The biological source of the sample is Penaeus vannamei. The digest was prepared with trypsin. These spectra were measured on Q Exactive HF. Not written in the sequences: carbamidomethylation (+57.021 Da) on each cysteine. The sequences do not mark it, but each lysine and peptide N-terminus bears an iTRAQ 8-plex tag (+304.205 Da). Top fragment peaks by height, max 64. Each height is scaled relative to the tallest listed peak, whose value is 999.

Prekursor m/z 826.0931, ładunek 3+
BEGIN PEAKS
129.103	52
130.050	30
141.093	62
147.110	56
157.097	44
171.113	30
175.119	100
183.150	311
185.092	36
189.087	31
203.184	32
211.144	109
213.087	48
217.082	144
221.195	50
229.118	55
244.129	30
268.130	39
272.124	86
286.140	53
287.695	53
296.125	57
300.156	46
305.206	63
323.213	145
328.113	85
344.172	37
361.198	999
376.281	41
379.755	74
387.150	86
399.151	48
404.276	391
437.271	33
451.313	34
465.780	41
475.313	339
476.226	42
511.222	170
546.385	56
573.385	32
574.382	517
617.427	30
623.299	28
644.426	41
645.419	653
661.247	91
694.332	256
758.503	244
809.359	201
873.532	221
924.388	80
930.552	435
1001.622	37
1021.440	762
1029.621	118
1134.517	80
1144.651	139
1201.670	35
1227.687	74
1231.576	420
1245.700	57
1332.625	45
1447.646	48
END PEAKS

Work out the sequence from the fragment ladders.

At charge 3+, a precursor m/z of 826.0931 gives a neutral mass of 2475.257 Da.

The y ladder begins at 19.018 (water plus a proton) and is read from the C-terminus:
y1 175.119: +156.101 = R
y2 361.198: +186.079 = W
y3 476.226: +115.028 = D
y4 623.299: +147.073 = F
y5 694.332: +71.033 = A
y6 809.359: +115.027 = D
y7 924.388: +115.029 = D
y8 1021.440: +97.052 = P
y9 1134.517: +113.077 = L/I
y10 1231.576: +97.059 = P
y11 1332.625: +101.049 = T
y12 1447.646: +115.021 = D
Last y -> MH+ (whole peptide): 1028.62 = residues left unassigned

Starting from a proton (1.007), the b series reads from the N-terminus:
b1 404.276: +403.269 = V with the terminal +304.21
b2 475.313: +71.037 = A
b3 574.382: +99.069 = V
b4 645.419: +71.037 = A
b5 758.503: +113.084 = L/I
b6 873.532: +115.029 = D
b7 930.552: +57.020 = G
b8 1029.621: +99.069 = V
b9 1144.651: +115.030 = D
b10 1245.700: +101.049 = T

Calculated mass 2475.259 Da; matched peptide VAVAIDGVDTPLPDDAFDWR. These steps cannot tell L from I.

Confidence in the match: 99%
Peak annotations: y1 = 175.119; y2 = 361.198; y3 = 476.226; y4 = 623.299; y5 = 694.332; y6 = 809.359; y7 = 924.388; y8 = 1021.440; y8²⁺ = 511.222; y9 = 1134.517; y10 = 1231.576; y11 = 1332.625; y12 = 1447.646; b1 = 404.276; b2 = 475.313; b3 = 574.382; b4 = 645.419; b5 = 758.503; b6 = 873.532; b7 = 930.552; b8 = 1029.621; b9 = 1144.651; b10 = 1245.700; y2-NH3 = 344.172; b10-H2O = 1227.687; a1 = 376.281; a3 = 546.385; a4 = 617.427; GV-CO internal = 129.103; GV internal = 157.097; AV internal = 171.113; PL-CO internal = 183.150; PD-CO internal = 185.092; DT-CO internal = 189.087; PL internal = 211.144; PD internal = 213.087; DT internal = 217.082; ID internal = 229.118; DGV internal = 272.124; IDG internal = 286.140; AID internal = 300.156; PDD internal = 328.113; DGVD internal = 387.150; PDDA internal = 399.151; PDDAFD internal = 661.247